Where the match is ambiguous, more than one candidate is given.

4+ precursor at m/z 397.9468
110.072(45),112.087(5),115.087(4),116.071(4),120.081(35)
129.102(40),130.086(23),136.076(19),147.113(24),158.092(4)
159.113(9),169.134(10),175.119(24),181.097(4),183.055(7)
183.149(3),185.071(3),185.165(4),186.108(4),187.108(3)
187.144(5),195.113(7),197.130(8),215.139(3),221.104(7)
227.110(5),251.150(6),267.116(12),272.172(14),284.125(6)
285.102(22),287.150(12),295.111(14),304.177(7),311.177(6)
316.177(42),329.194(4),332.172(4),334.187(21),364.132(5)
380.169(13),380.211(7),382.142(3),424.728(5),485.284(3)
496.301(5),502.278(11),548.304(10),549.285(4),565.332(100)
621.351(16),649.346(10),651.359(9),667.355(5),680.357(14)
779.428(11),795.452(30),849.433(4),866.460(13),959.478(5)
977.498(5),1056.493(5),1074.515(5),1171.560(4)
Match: M[Oxidation]FSVNQSVDHRPR, 0.99
PTMs: oxidation on M1
Calculated monoisotopic mass: 1587.7576 Da
Bond coverage: 8 of 12
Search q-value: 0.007
Observed mass: 1587.758 Da
Order not shown by the fragments: M1-F2, V4-Q6, H10-R11
Fragment assignments: 565.332: y4, 110.072: imm. H, 120.081: imm. F, 175.119: y1, 680.357: y5, 295.111: b2, 272.172: y2, 866.460: y7, 267.116: a2, 779.428: y6, 548.304: y4-NH3, 159.113: int(SV-CO), 364.132: b3-H2O, 112.087: imm. R-NH3, 977.498: y8-NH3, 424.728: y7-H2O^2, 158.092: y1-NH3, 849.433: y7-NH3, 382.142: b3, 187.108: int(SV)

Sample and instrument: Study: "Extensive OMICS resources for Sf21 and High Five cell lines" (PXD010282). The study's record names Spodoptera frugiperda and Trichoplusia ni. Experimental condition: strain: Sf21; material: cells; extract: tryptic peptides, high pH reversed-phase prefractionated; method: MaxQuant Andromeda peak list, HCD FTMS. Proteolysis: trypsin. The software merged each recognised isotope cluster into one peak at charge 1.